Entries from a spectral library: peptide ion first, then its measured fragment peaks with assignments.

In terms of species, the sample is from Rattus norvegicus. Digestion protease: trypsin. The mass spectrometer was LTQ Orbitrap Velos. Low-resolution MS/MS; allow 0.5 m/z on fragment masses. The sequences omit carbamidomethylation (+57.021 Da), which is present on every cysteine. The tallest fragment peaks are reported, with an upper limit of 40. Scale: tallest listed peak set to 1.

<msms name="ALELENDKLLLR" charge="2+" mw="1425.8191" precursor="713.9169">
<mz>343.19 401.39 490.25 514.37 557.59 592.89 606.28 613.33 621.90 635.12 642.60 673.97 678.69 681.55 682.46 692.32 693.23 696.55 697.60 704.64 705.54 757.72 768.51 820.46 821.46 822.84 871.60 872.52 896.85 933.60 936.38 937.47 984.76 1000.53 1001.66 1083.37 1113.84 1114.71 1179.54 1242.82</mz>
<RelativeIntensity>0.64 0.23 0.30 0.26 1.00 0.24 0.20 0.46 0.68 0.22 0.19 0.22 0.38 0.32 0.19 0.48 0.22 0.40 0.43 0.44 0.27 0.20 0.22 0.25 0.33 0.28 0.55 0.23 0.29 0.24 0.22 0.19 0.23 0.90 0.22 0.33 0.18 0.24 0.26 0.21</RelativeIntensity>
<assignment>"" "y3+" "" "y4+" "y9++" "" "" "" "y10++" "" "y5+" "" "y11++" "" "" "" "" "" "" "prec-H2O++" "" "y6+" "b7-NH3+" "" "" "" "y7+" "y7+ iso1" "" "" "" "" "" "y8+" "y8+ iso1" "" "y9+" "" "" "y10+"</assignment>
</msms>
Confidence: 99%

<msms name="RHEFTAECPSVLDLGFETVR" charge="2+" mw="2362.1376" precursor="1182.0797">
<mz>446.16 608.51 708.41 714.29 804.54 821.41 822.48 848.26 871.40 940.39 1036.39 1043.43 1082.60 1095.49 1104.22 1105.92 1137.27 1142.93 1143.58 1160.67 1164.28 1165.30 1241.19 1314.58 1332.52 1333.88 1428.25 1475.53 1481.81 1492.69 1493.71 1524.56 1525.58 1542.60 1543.59 1603.79 1643.19 1940.68 1941.92 1989.93</mz>
<RelativeIntensity>0.08 0.12 0.07 0.07 0.09 1.00 0.23 0.10 0.46 0.07 0.15 0.09 0.08 0.27 0.28 0.14 0.13 0.08 0.20 0.12 0.09 0.43 0.10 0.15 0.08 0.08 0.11 0.09 0.09 0.29 0.15 0.08 0.35 0.86 0.37 0.10 0.07 0.11 0.14 0.11</RelativeIntensity>
<assignment>"" "b10++" "y6+" "a6+" "" "y7+" "y7+ iso1" "" "b7+" "" "" "" "" "" "y19++" "" "" "" "" "" "" "" "" "b11+" "y12+" "" "" "" "" "y13+" "y13+ iso1" "b13-H2O+" "b13-NH3+" "b13+" "b13+ iso1" "y14-H2O+" "" "" "" ""</assignment>
</msms>
Confidence: 99%